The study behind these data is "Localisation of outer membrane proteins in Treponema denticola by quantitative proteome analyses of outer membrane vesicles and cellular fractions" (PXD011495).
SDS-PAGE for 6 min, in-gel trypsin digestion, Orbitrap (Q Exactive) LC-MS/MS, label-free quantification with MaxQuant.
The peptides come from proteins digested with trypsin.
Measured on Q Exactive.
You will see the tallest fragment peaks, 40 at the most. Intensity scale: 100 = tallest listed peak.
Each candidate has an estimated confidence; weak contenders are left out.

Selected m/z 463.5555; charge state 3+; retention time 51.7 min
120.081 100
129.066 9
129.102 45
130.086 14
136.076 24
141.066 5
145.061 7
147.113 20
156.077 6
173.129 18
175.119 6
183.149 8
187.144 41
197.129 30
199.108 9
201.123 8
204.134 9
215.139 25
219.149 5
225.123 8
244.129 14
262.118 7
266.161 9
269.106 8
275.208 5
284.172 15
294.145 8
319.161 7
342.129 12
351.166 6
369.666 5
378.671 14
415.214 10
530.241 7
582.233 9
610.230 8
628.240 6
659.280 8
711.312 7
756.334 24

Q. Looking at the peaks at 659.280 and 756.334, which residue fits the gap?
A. The match is proline (P): gap 97.054, residue mass 97.053.

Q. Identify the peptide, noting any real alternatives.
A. ELSGVFPEDMHK
Estimated confidence: 99%
Also possible: nothing close

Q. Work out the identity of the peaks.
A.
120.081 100 immonium F
129.066 9 unassigned
129.102 45 y1-H2O
130.086 14 y1-NH3
136.076 24 unassigned
141.066 5 unassigned
145.061 7 internal SG
147.113 20 y1
156.077 6 unassigned
173.129 18 internal LS-CO
175.119 6 unassigned
183.149 8 unassigned
187.144 41 unassigned
197.129 30 unassigned
199.108 9 unassigned
201.123 8 internal LS
204.134 9 unassigned
215.139 25 a2
219.149 5 unassigned
225.123 8 b2-H2O
244.129 14 internal SGV
262.118 7 unassigned
266.161 9 y2-H2O
269.106 8 internal MH
275.208 5 unassigned
284.172 15 y2
294.145 8 unassigned
319.161 7 unassigned
342.129 12 internal PED
351.166 6 unassigned
369.666 5 y6-H2O²⁺
378.671 14 y6²⁺
415.214 10 y3
530.241 7 y4
582.233 9 unassigned
610.230 8 internal PEDMH
628.240 6 unassigned
659.280 8 y5
711.312 7 unassigned
756.334 24 y6